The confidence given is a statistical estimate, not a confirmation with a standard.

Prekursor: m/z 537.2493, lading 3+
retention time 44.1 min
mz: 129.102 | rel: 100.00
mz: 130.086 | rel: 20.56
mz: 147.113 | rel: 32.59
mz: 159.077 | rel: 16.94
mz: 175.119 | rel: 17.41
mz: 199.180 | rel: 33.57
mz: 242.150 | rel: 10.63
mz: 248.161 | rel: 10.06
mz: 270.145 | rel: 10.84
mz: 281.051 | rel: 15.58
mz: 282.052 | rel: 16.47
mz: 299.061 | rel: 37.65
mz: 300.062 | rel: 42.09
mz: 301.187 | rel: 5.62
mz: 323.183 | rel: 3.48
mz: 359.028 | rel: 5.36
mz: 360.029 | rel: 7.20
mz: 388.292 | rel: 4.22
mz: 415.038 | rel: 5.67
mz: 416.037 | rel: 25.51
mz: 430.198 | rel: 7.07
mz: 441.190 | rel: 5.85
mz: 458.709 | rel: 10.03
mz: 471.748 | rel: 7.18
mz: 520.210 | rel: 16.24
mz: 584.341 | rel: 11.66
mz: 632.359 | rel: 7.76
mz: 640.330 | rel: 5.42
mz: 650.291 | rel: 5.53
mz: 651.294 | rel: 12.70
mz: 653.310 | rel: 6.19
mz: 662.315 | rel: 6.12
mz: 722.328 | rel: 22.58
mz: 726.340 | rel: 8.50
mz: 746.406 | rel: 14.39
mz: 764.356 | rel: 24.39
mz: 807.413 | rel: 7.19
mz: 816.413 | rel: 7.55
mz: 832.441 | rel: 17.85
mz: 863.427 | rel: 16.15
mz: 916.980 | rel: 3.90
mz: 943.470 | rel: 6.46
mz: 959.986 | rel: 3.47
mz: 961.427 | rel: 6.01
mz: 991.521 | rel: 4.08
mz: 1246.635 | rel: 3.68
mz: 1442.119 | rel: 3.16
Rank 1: ASEEDSKVSEGGWTK
Match probability: 0.90
Molecular formula: C67H104N18O28
Calculated monoisotopic mass: 1608.7267 Da
Precursor error: -0.4 ppm
Cleavages seen: 6 of 14
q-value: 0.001
Source protein: Mitogen-activated protein kinase kinase kinase 20 (MAP3K20, Q9NYL2)
Assigned peaks:
147.113: y1
248.161: y2
764.356: y7
863.427: y8
991.521: y9
726.340: y13^2+
159.077: b2
129.102: y1-H2O
130.086: y1-NH3

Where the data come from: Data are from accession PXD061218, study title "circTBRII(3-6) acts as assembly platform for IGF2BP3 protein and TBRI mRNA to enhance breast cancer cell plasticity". Sample from Homo sapiens. Sample conditions: strain: MDA-MB-231; material: cell lysate; extract: RNA pull-down with biotinylated antisense probe, on-bead tryptic digest. Enzymatic digestion was performed using trypsin. Acquired on Orbitrap Exploris 480 with HCD.